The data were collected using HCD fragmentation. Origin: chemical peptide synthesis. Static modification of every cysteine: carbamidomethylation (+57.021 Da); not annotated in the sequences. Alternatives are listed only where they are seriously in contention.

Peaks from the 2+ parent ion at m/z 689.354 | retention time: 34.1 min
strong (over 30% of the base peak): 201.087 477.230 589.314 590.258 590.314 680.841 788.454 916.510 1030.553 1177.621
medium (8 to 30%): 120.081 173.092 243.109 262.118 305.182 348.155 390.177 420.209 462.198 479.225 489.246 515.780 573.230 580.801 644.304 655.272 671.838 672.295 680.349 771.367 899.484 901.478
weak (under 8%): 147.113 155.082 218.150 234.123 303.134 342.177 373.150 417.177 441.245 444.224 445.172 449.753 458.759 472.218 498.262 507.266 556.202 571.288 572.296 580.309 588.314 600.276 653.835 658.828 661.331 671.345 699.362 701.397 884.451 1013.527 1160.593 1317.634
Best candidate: AEFNQVVLGDSAK [99%]
Monoisotopic mass: 1376.6936 Da; Bonds covered: 11 of 12; Observed mass: 1376.693 Da
Peak identities: imm. F 120.08, y1 147.11, a2 173.09, b2 201.09, y2 218.15, internal FN-CO 234.12, internal NQ 243.11, internal FN 262.12, y3 305.18, internal NQV 342.18, b3 348.16, internal FNQ 390.18, y4 420.21, internal NQVV 441.25, b4-NH3 445.17, y9-H2O 2+ 449.75, y9 2+ 458.76, b4 462.20, y5 477.23, internal FNQV 489.25, y10-NH3 2+ 507.27, y10 2+ 515.78, b5-NH3 573.23, y11-H2O 2+ 580.31, y11-NH3 2+ 580.80, y11 2+ 589.31, b5 590.26, y6 590.31, y12 2+ 653.84, b6-NH3 672.30, parent-H2O 2+ 680.35, parent-NH3 2+ 680.84, b7-NH3 771.37, y8 788.45, b8-NH3 884.45, y9-NH3 899.48, b8 901.48, y9 916.51, y10-NH3 1013.53, y10 1030.55, y11-NH3 1160.59, y11 1177.62